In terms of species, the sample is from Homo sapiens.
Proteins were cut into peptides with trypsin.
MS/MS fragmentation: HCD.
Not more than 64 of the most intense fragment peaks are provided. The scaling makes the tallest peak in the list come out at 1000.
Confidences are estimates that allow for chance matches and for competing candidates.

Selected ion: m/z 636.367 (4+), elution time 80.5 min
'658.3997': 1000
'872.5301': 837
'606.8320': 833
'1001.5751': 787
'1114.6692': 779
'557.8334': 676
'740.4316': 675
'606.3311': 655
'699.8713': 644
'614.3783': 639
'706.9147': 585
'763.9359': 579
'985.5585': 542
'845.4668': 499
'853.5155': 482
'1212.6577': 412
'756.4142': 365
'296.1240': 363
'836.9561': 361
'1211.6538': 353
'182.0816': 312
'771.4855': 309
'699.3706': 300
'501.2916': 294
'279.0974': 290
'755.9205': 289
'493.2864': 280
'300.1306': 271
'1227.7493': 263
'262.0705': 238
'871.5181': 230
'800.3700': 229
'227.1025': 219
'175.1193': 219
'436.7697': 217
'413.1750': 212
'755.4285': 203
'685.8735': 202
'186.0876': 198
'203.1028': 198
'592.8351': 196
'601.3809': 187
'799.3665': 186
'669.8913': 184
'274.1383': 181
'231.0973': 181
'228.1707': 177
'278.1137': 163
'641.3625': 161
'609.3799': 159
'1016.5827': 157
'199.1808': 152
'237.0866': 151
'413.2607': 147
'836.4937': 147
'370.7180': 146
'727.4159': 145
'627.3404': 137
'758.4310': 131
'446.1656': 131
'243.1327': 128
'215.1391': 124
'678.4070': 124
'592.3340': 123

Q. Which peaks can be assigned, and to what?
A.
175.1193: y(1) +R
601.3809: y(5)
658.3997: y(6) +G
771.4855: y(7) +I
872.5301: y(8) +T
436.7697: y(8)(2+)
1001.5751: y(9) +E
501.2916: y(9)(2+)
1114.6692: y(10) +L
557.8334: y(10)(2+)
1227.7493: y(11) +I
614.3783: y(11)(2+)
678.4070: y(12)(2+) +Q
706.9147: y(13)(2+) +G
763.9359: y(14)(2+) +N
845.4668: y(15)(2+) +Y
228.1707: b(2) +VK
740.4316: b(7)
370.7180: b(7)(2+)
853.5155: b(8) +L
1016.5827: b(9) +Y
669.8913: y(12)-NH3(2+)
755.4285: y(14)-NH3(2+)
836.9561: y(15)-NH3(2+)
836.4937: b(8)-NH3
186.0876: int(GQ)
203.1028: int(ET-CO)
215.1391: int(TI)
231.0973: int(ET)
243.1327: int(EL)
278.1137: int(YN)
300.1306: int(NGQ)

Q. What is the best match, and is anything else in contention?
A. VKVGLNELYNGQILETIGGKQLR [very high]

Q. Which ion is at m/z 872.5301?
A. The ion y(8) accounts for m/z 872.5301: the last 8 residues (TIGGKQLR), charge 1+.

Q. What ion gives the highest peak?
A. What appears at m/z 658.3997 is y(6), namely the last 6 residues (GGKQLR), charge 1+.

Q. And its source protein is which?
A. Periostin (POSTN, Q15063), residues 436 to 458.

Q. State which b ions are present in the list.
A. b2, b7, b8 and b9.